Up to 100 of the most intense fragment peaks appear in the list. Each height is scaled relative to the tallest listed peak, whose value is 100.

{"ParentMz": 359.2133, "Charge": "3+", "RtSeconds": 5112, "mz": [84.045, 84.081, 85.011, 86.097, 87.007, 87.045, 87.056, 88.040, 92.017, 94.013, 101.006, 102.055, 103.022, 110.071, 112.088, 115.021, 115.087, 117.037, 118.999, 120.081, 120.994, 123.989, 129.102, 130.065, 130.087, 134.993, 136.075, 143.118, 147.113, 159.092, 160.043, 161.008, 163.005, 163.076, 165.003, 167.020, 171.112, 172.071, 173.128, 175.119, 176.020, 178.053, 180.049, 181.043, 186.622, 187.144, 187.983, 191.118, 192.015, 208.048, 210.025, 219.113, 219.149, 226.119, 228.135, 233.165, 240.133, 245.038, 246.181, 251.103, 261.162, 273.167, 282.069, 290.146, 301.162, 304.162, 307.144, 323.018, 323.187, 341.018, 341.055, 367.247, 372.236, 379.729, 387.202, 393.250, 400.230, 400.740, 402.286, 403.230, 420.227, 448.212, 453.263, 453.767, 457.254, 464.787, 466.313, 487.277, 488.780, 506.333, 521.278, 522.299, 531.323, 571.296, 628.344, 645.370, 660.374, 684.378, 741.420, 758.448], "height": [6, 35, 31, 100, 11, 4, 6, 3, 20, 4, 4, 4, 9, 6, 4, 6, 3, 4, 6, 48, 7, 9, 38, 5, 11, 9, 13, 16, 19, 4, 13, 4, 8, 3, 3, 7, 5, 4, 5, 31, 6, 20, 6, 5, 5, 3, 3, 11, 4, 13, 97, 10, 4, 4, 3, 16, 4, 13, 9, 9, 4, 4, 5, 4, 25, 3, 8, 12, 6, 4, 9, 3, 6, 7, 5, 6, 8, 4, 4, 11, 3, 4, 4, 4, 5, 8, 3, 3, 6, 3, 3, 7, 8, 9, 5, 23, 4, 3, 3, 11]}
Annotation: 175.119 -> y1 +R; 290.146 -> y2 +D; 403.230 -> y3 +L; 531.323 -> y4 +K; 645.370 -> y5 +N; 323.187 -> y5++; 758.448 -> y6 +I; 379.729 -> y6++; 453.263 -> y7++ +F; 488.780 -> y8++ +A; 171.112 -> b2 +VA; 628.344 -> y5-NH3; 741.420 -> y6-NH3; 143.118 -> a2; 84.081 -> immonium K-NH3; 86.097 -> immonium L/I; 87.056 -> immonium N; 88.040 -> immonium D; 112.088 -> immonium R-NH3; 120.081 -> immonium F
Peptide call: VAFINKLDR
ID confidence: 0.99
Modifications: none | Calculated monoisotopic mass: 1074.6186 Da | Precursor error: -0.5 ppm | Cleavages seen: 8 of 8 | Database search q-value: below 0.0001 | Precursor neutral mass: 1074.618 Da

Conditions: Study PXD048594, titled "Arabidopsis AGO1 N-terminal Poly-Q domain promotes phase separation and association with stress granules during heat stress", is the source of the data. The sample was prepared from Arabidopsis thaliana. Conditions of this sample: material: seedlings, GFP immunoprecipitate. The protease here was trypsin. The data come from Q Exactive Plus.